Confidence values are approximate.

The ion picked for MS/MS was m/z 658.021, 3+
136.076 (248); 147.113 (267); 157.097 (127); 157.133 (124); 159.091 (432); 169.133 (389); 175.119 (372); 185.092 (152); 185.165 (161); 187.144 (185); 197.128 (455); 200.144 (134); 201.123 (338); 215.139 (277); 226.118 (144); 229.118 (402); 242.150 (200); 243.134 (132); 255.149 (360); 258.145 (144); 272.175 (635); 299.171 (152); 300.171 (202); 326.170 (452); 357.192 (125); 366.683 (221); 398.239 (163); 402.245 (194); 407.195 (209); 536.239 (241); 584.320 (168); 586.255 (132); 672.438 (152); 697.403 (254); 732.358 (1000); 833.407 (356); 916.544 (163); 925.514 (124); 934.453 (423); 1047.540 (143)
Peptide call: WLGAIGVVELTTPVEMEK
Assignment confidence: 99%
Mods: none; Chemical formula: C90H146N20O27S; Matched intensity: 76%; Cleavages seen: 10 of 17; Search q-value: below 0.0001; Species: Aliivibrio salmonicida; Residues whose order the peaks leave open: W1-L2, A4-V7, V8-E9, P13-V14, M16-E17
Interpreted peaks:
- 147.113: y1
- 407.195: y3
- 536.239: y4
- 732.358: y6
- 366.683: y6++
- 833.407: y7
- 934.453: y8
- 1047.540: y9
- 300.171: b2
- 357.192: b3
- 697.403: b7
- 925.514: b9
- 258.145: y2-H2O
- 272.175: a2
- 157.097: internal GV
- 169.133: internal PV-CO
- 187.144: internal LT-CO
- 197.128: internal PV
- 201.123: internal VE-CO
- 215.139: internal LT
- 229.118: internal VE
- 242.150: internal LGA
- 243.134: internal EL
- 299.171: internal GAIG
- 326.170: internal PVE
- 586.255: internal PVEME
- 159.091: W immonium

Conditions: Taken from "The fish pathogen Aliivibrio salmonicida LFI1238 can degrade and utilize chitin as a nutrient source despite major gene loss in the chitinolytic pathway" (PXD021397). Species: Aliivibrio salmonicida LFI1238. The sample: strain: LFI1238; medium: minimal medium with 1% beta-chitin as sole carbon source; time: mid-exponential phase. Digestion of the proteins employed trypsin. MS/MS on Q Exactive, fragmentation by HCD.